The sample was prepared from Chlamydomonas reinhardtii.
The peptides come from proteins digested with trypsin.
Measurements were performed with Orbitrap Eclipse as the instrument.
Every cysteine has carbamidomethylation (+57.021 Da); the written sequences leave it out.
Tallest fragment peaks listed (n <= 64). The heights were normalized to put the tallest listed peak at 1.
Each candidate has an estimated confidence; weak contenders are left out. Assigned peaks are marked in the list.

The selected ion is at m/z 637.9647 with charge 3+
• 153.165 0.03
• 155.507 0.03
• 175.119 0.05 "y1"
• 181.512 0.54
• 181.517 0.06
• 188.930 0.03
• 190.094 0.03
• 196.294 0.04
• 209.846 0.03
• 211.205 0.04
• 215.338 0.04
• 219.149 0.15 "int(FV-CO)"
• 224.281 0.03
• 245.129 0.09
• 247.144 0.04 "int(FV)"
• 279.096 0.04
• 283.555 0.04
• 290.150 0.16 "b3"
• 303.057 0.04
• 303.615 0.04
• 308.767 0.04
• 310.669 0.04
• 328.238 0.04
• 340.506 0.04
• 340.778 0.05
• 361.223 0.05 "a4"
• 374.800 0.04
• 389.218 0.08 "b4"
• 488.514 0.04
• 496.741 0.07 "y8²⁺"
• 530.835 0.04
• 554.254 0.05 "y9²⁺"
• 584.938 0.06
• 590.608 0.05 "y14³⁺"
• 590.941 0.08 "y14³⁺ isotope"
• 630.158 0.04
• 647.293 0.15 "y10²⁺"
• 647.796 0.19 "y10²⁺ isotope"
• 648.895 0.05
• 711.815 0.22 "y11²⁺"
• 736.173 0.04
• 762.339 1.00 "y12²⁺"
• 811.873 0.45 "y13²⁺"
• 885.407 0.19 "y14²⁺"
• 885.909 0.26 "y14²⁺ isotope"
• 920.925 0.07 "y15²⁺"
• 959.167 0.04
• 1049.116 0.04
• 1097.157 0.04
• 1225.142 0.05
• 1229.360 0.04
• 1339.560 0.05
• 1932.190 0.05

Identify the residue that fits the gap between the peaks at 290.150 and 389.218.
The match is valine (V): gap 99.068, residue mass 99.068.

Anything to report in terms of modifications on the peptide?
No modifications to list.

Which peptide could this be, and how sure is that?
1. AAFVTEWDSWREAGMR - firm, 99%